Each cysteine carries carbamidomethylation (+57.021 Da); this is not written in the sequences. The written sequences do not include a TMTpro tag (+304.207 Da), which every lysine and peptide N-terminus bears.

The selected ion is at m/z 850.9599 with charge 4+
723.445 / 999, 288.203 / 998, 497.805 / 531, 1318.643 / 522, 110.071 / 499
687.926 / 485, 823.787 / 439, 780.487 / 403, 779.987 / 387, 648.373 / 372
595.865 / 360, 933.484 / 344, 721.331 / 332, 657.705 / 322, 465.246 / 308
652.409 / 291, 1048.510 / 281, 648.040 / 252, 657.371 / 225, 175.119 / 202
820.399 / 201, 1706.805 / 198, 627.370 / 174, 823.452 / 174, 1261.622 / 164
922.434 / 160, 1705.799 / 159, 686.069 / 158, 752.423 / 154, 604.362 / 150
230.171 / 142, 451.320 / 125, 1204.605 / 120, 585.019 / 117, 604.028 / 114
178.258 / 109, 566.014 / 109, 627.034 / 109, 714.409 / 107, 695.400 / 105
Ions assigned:
mz,ion
110.071,immonium H
175.119,y(1)+
288.203,y(2)+
465.246,b(1)+
497.805,b(3)++
566.014,b(10)+++
585.019,b(11)+++
595.865,b(5)++
604.028,b(12)+++
604.362,b(12)+++ 13C
652.409,b(6)++
657.371,b(13)+++
657.705,b(13)+++ 13C
687.926,b(7)++
721.331,y(6)+
723.445,b(8)++
779.987,b(9)++
780.487,b(9)++ 13C
820.399,y(7)+
823.452,b(19)+++
823.787,b(19)+++ 13C
933.484,y(8)+
1048.510,y(9)+
1204.605,y(11)+
1261.622,y(12)+
1318.643,y(13)+
1705.799,y(17)+
1706.805,y(17)+ 13C
Proposed sequence: CPKPVIAAIHGGCIGGGVDLVSACDIR
Assignment confidence: 99%
PTMs: only the fixed ones | Formula: C134[13C]14H248N38[15N]4O42S3 | Precursor mass error: +0.9 ppm | Matched intensity: 83% | Backbone bonds with an ion: 20 of 26 | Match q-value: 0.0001 | Source protein: Delta(3,5)-Delta(2,4)-dienoyl-CoA isomerase, mitochondrial (Ech1, O35459) | Residues: 158-184 | Taxon: Mus musculus | Precursor neutral mass: 3399.810 Da | Residues whose order the peaks leave open: P2-K3, P4-V5, G17-V18, S22-D25

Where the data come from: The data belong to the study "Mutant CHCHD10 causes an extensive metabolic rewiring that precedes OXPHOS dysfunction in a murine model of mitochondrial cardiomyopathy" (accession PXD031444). The sample was prepared from Mus musculus. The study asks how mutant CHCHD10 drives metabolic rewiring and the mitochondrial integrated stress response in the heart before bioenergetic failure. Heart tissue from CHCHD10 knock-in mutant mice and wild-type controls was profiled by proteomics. The sample: material: heart. The digesting enzyme was trypsin. Spectra from Orbitrap Fusion Lumos, fragmentation method HCD.